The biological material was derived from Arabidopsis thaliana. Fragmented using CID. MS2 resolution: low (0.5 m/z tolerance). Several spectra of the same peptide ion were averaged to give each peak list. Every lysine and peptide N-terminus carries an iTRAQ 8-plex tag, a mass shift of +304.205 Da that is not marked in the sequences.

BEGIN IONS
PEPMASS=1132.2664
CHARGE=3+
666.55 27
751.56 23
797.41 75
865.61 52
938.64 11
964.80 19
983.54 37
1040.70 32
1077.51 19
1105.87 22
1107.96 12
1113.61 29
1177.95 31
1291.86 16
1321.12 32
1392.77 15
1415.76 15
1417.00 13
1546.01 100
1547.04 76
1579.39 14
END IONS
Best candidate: GFELIPSENFTSLSVMQAVGSVMTNK
Est. probability: 90%
Elemental formula: C136[13C]14H244N36[15N]2O46S2; Explained intensity: 38%; Backbone bonds with an ion: 7 of 25
Peak identities:
666.55  y3
751.56  b4
797.41  y4
983.54  y6
1040.70  y7
1177.95  b8 or b19^2+
1291.86  b9
1415.76  b24^2+